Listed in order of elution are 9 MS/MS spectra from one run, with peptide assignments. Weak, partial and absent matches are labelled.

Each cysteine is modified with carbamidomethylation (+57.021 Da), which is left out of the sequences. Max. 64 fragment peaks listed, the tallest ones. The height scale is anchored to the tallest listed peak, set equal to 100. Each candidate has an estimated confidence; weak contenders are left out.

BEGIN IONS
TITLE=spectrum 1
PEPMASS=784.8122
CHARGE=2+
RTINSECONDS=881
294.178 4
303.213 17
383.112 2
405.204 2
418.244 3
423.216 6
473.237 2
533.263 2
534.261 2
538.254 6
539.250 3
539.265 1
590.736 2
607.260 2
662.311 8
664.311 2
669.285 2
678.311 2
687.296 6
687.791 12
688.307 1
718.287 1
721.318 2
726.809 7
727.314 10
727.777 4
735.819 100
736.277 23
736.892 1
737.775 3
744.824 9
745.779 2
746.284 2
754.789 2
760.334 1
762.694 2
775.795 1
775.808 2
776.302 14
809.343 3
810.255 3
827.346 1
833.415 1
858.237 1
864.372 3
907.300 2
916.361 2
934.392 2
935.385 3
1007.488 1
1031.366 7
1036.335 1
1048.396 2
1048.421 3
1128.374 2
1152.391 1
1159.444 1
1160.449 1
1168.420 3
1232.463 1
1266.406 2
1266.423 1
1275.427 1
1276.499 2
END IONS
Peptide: PPVEDS(ph)SDEDDKR
Match probability: 0.90
Other possibilities: PPVEDSS(ph)DEDDKR (0.10)
The doubt is over which residue is modified.
Calculated mass: 1567.6039 Da
Organism: Homo sapiens
Neutral mass: 1567.610 Da
Cleavage: one end was not made by the enzyme
Annotated peaks (best match):
mz,ion
303.213,y2
418.244,y3
533.263,y4
662.311,y5
864.372,y7
1031.366,y8
1275.427,y10
736.277,y12(2+)
294.178,b3
423.216,b4
538.254,b5
907.300,b8
1036.335,b9
1266.406,b11
1048.421,y9-H3PO4
1128.374,y9-H2O
1276.499,y11-H3PO4
687.296,y12-H3PO4(2+)
727.777,y12-NH3(2+)
405.204,b4-H2O
607.260,b6-H3PO4
809.343,b8-H3PO4
1168.420,b11-H3PO4
735.819,precursor-H3PO4(2+)
775.808,precursor-H2O(2+)
776.302,precursor-NH3(2+)

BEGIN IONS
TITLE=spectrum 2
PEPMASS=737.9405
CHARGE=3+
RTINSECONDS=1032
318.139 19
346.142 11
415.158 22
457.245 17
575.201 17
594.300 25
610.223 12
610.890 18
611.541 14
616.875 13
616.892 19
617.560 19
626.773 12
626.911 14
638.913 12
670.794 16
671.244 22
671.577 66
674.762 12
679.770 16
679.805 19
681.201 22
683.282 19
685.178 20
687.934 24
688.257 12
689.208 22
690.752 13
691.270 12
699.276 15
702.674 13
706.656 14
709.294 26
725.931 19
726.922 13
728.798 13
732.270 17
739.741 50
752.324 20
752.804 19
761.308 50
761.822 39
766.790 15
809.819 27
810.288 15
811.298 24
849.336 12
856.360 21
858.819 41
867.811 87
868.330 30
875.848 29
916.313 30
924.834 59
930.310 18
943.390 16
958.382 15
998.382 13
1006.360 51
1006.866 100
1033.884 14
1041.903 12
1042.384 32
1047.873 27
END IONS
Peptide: EAYNDSS(ph)DEESSSHHGPGVQ
Match probability: 0.25
Other possibilities: EAYNDSSDEESS(ph)SHHGPGVQ (0.25); EAYNDSSDEESSS(ph)HHGPGVQ (0.20); EAYNDSSDEES(ph)SSHHGPGVQ (0.15)
The doubt is over which residue is modified.
Neutral mass: 2210.800 Da
Annotated peaks (best match):
mz,ion
457.245,y5
594.300,y6
683.282,y13(2+)
766.790,y14(2+)
810.288,y15(2+)
867.811,y16(2+)
924.834,y17(2+)
616.892,y17(3+)
1006.360,y18(2+)
671.244,y18(3+)
1041.903,y19(2+)
674.762,y13-NH3(2+)
761.308,y15-H3PO4(2+)
858.819,y16-H2O(2+)
875.848,y17-H3PO4(2+)
916.313,y17-NH3(2+)
346.142,b3-H2O
575.201,b5-H2O
732.270,precursor-NH3(3+)
1006.866,y18(2+) M+1

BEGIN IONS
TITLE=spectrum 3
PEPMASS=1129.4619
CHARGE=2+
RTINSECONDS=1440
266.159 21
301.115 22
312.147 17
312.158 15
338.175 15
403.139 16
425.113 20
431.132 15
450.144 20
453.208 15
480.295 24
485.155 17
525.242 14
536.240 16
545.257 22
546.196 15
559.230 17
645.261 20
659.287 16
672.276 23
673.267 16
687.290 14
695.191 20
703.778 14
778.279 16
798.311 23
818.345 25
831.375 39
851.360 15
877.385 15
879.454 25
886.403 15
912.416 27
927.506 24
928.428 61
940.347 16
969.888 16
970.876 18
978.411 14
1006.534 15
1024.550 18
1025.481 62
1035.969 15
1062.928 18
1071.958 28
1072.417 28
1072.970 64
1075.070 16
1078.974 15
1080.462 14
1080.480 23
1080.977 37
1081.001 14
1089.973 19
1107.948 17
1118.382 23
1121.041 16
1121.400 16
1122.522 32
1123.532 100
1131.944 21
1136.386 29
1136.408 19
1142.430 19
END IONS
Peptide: SGCSGPVDSECPPPPSS(ph)PVHK
Match probability: 0.75
Other possibilities: SGCSGPVDSECPPPPS(ph)SPVHK (0.10)
The doubt is over which residue is modified.
Organism: Homo sapiens
Neutral mass: 2256.909 Da
Annotated peaks (best match):
mz,ion
480.295,y4
831.375,y7
928.428,y8
1025.481,y9
1122.522,y10
546.196,b6
645.261,b7
1136.408,b11
266.159,y2-H2O
927.506,y9-H3PO4
1024.550,y10-H3PO4
431.132,b5-H2O
1118.382,b11-H2O
1080.480,precursor-H3PO4(2+)
1080.977,precursor-H3PO4(2+) M+1

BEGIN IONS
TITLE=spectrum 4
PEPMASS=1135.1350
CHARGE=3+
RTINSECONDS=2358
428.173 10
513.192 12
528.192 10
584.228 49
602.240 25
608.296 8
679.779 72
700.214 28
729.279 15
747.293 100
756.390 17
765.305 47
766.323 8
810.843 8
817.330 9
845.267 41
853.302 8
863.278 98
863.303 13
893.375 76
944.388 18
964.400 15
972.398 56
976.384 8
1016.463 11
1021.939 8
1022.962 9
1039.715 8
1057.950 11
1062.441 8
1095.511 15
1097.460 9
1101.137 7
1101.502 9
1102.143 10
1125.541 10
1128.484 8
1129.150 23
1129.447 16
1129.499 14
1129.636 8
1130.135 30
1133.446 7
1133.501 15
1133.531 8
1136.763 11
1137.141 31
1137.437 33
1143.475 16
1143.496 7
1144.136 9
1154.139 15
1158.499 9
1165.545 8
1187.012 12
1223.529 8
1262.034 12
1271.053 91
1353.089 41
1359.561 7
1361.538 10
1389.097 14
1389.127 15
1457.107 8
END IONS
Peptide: S(ph)SSDTAAYPAGTTAVGTPGN(deam)GTPCSQDTSFSSSR
Match probability: 0.60
Neutral mass: 3402.383 Da
Annotated peaks:
mz,ion
679.779,y12(2+)
893.375,y17(2+)
972.398,y19(2+)
1021.939,y20(2+)
1158.499,y23(2+)
1187.012,y24(2+)
1271.053,y26(2+)
700.214,b7
863.278,b8
1361.538,b14
1262.034,y26-H2O(2+)
602.240,b7-H3PO4
765.305,b8-H3PO4
845.267,b8-H2O
1129.150,precursor-H2O(3+)
1129.447,precursor-NH3(3+)
428.173,internal PGN(deam)GT

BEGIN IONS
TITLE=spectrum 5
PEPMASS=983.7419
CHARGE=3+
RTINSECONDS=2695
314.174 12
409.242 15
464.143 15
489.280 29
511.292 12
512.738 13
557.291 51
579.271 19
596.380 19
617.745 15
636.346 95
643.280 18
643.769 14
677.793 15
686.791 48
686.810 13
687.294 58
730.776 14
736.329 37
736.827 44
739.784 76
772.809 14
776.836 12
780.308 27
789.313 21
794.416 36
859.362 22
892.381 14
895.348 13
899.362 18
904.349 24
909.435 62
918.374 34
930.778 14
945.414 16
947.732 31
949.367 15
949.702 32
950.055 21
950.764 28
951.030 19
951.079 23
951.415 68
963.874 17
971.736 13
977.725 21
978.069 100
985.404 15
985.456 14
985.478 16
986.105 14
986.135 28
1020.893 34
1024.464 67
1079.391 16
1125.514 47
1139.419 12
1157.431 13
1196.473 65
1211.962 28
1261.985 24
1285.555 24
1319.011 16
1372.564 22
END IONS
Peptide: ELAITDS(ph)EHSDAEVSCTDN(deam)GTFNLSR
Match probability: 0.70
Neutral mass: 2948.204 Da
Annotated peaks:
mz,ion
489.280,y4
636.346,y5
794.416,y7
909.435,y8
1024.464,y9
512.738,y9(2+)
1125.514,y10
1285.555,y11
643.280,y11(2+)
1372.564,y12
686.791,y12(2+)
736.329,y13(2+)
1261.985,y22(2+)
314.174,b3
739.784,b13(2+)
789.313,b14(2+)
1020.893,b18(2+)
1157.431,b21(2+)
677.793,y12-H2O(2+)
409.242,b4-H2O
730.776,b13-H2O(2+)
780.308,b14-H2O(2+)
951.079,precursor-H3PO4(3+)
977.725,precursor-H2O(3+)
978.069,precursor-NH3(3+)
464.143,internal SCTD
687.294,y12(2+) M+1
736.827,y13(2+) M+1
951.415,precursor-H3PO4(3+) M+1

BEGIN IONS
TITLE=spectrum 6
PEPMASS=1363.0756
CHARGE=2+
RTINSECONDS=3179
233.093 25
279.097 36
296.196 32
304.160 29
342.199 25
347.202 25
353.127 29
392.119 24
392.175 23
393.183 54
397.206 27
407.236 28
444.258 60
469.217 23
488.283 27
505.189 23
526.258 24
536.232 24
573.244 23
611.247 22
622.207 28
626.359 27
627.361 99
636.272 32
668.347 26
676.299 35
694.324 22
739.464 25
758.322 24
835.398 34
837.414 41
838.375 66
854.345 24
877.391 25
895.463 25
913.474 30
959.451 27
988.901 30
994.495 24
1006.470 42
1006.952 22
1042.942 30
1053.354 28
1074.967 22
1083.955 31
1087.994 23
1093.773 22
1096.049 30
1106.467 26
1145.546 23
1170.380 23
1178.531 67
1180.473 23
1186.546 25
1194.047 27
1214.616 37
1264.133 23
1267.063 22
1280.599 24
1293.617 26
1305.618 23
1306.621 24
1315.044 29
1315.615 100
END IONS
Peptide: DYILDSEGDSDDSCDTVILS(ph)PTAR as its M+1 isotope
Match probability: 0.85
Calculated mass: 2723.1157 Da
Organism: Homo sapiens
Neutral mass: 2724.137 Da (M+1 peak)
Annotated peaks:
mz,ion
347.202,y3
444.258,y4
611.247,y5
837.414,y7
279.097,b2
392.175,b3
626.359,y6-H3PO4
1214.616,y11-H3PO4
627.361,y6-H3PO4 M+1

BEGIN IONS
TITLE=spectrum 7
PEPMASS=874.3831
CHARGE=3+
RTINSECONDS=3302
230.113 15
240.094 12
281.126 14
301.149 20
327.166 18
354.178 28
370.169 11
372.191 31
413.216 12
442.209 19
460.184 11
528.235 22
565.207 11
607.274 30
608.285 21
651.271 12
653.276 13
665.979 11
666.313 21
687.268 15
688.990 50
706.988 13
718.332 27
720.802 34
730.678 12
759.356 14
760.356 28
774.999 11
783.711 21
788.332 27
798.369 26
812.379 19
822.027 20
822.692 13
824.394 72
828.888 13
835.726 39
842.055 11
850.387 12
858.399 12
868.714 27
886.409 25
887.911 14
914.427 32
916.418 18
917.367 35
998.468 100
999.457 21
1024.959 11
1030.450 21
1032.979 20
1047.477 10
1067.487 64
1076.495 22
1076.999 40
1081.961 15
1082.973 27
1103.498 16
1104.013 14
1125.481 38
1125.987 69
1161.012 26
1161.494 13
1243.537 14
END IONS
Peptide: ASAAASS(ph)PAGGGAEALELLEHCGVCR
Match probability: 0.90
Calculated mass: 2620.1411 Da
Organism: Homo sapiens
Neutral mass: 2620.127 Da
Cleavage: one end was not made by the enzyme
Annotated peaks:
mz,ion
651.271,y5
788.332,y6
917.367,y7
1030.450,y8
828.888,y14(2+)
914.427,y17(2+)
998.468,y19(2+)
1081.961,y20(2+)
1125.481,y21(2+)
1161.012,y22(2+)
230.113,b3
301.149,b4
372.191,b5
1032.979,y20-H3PO4(2+)
1076.495,y21-H3PO4(2+)
354.178,b5-H2O
528.235,b7-H3PO4
1067.487,b14-H3PO4
868.714,precursor-NH3(3+)
1076.999,y21-H3PO4(2+) M+1
1125.987,y21(2+) M+1

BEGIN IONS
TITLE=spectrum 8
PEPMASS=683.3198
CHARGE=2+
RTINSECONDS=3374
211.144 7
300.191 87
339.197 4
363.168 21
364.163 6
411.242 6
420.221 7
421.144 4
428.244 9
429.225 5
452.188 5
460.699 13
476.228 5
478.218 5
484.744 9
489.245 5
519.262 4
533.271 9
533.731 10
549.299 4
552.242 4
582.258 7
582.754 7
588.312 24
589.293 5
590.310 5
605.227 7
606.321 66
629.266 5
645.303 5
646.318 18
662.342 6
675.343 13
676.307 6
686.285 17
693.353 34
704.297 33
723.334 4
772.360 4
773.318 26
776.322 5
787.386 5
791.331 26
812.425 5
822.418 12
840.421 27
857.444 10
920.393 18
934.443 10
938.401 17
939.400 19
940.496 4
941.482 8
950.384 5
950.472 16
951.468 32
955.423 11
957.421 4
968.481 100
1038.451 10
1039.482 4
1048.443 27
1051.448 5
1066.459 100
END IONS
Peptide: GPVS(ph)PSVSFQPLA
Match probability: 0.95
Calculated mass: 1364.6377 Da
Organism: Homo sapiens
Neutral mass: 1364.625 Da
Cleavage: one end was not made by the enzyme
Annotated peaks:
mz,ion
300.191,y3
428.244,y4
662.342,y6
421.144,b4
605.227,b6
704.297,b7
791.331,b8
938.401,b9
1066.459,b10
420.221,b5-H3PO4
606.321,b7-H3PO4
686.285,b7-H2O
693.353,b8-H3PO4
773.318,b8-H2O
840.421,b9-H3PO4
920.393,b9-H2O
968.481,b10-H3PO4
1048.443,b10-H2O
676.307,a7
211.144,internal PL
646.318,internal PSVSFQ
939.400,b9 M+1

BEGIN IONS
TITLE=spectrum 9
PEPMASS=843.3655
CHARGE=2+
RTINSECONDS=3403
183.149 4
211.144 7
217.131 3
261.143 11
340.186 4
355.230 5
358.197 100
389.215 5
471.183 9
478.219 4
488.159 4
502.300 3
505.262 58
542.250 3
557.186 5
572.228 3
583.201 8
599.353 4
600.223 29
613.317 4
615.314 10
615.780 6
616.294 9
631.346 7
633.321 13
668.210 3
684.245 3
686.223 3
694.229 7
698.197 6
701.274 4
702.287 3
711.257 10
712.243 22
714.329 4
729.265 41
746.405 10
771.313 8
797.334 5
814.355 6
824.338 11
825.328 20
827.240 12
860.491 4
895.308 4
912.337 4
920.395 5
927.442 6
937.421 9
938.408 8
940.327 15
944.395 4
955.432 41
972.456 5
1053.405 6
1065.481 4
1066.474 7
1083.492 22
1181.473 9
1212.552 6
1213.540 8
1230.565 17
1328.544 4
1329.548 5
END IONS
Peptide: AS(ph)TDNEELLQFPLE
Match probability: 0.60
Other possibilities: AST(ph)DNEELLQFPLE (0.40)
The doubt is over which residue is modified.
Organism: Homo sapiens
Neutral mass: 1684.716 Da
Annotated peaks (best match):
mz,ion
261.143,y2
358.197,y3
505.262,y4
633.321,y5
746.405,y6
698.197,b6
827.240,b7
940.327,b8
1053.405,b9
1181.473,b10
1328.544,b11
340.186,y3-H2O
615.314,y5-H2O
616.294,y5-NH3
471.183,b5-H3PO4
600.223,b6-H3PO4
729.265,b7-H3PO4
955.432,b9-H3PO4
1083.492,b10-H3PO4
1230.565,b11-H3PO4
183.149,internal PL-CO
211.144,internal PL
355.230,internal LLQ
389.215,internal LQF
488.159,internal DNEE
502.300,internal LLQF
1329.548,b11 M+1

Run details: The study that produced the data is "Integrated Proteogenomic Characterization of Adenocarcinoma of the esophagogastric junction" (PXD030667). The sample derives from Homo sapiens. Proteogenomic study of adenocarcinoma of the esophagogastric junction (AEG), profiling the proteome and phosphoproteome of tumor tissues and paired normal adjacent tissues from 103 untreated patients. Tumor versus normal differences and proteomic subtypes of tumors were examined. Digestion enzyme: trypsin. Spectrometer: autoflex.